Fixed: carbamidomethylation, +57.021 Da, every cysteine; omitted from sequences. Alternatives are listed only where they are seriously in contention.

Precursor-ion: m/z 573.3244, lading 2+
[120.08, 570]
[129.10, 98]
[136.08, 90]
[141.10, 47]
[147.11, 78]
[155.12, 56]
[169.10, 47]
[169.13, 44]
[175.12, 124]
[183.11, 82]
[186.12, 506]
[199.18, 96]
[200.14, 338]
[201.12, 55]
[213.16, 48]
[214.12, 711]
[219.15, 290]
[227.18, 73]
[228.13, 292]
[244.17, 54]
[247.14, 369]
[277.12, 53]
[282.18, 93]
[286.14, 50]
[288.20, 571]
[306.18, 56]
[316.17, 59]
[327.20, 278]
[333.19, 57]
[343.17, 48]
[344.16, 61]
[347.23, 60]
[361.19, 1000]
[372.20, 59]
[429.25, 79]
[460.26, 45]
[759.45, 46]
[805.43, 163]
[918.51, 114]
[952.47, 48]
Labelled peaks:
ion	m/z
y1	147.11
y3	347.23
y7	805.43
y8	918.51
b2	228.13
y1-H2O	129.10
a2	200.14
Best hit: NLLSEIESLK (90%)
Precursor mass error: +0.3 ppm | Cleavages seen: 4 of 9 | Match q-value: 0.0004

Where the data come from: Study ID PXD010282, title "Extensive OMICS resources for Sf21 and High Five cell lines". Species listed for the study: Spodoptera frugiperda and Trichoplusia ni. Sample details: strain: Sf21; material: cells; extract: tryptic peptides, high pH reversed-phase prefractionated; method: MaxQuant Andromeda peak list, HCD FTMS. Protease for the digest: trypsin. Where isotope peaks gave a fragment's charge, it was converted to its singly charged m/z.